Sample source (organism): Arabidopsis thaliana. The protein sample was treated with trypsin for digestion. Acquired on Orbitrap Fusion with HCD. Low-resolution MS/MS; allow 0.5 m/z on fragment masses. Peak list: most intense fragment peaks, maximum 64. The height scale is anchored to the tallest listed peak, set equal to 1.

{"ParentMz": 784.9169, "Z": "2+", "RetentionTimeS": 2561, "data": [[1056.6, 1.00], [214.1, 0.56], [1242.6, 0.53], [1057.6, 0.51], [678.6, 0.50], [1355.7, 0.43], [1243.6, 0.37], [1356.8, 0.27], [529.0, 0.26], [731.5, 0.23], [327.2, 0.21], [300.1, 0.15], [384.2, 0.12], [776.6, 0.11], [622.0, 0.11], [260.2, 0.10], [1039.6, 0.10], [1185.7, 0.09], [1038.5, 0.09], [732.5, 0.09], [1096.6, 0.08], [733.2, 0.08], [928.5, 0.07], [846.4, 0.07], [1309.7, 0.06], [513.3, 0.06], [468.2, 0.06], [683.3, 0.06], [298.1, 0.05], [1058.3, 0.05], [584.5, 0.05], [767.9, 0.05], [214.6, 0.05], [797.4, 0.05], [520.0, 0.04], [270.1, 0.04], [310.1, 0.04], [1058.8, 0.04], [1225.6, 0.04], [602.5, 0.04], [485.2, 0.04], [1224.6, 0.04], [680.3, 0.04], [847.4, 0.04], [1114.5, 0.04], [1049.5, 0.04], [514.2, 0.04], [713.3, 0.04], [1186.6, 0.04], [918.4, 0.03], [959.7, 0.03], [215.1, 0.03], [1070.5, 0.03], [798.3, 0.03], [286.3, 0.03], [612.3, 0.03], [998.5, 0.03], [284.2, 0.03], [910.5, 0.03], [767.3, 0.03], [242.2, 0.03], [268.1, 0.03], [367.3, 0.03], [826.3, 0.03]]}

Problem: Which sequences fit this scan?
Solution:
1. NVLGEPIDERGEIK, probability 99%

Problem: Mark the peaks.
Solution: 214.1 b2, 242.2 y2-H2O, 260.2 y2, 310.1 b3-NH3, 327.2 b3, 367.3 b4-NH3, 384.2 b4, 485.2 a5, 513.3 b5, 529.0 y9 2+, 602.5 y5, 622.0 y11 2+, 678.6 y12 2+, 731.5 y6, 732.5 y6 isotope, 846.4 y7, 847.4 y7 isotope, 959.7 y8, 1038.5 y9-H2O, 1039.6 y9-NH3, 1056.6 y9, 1057.6 y9 isotope, 1185.7 y10, 1186.6 y10 isotope, 1224.6 y11-H2O, 1225.6 y11-NH3, 1242.6 y11, 1243.6 y11 isotope, 1309.7 b12, 1355.7 y12, 1356.8 y12 isotope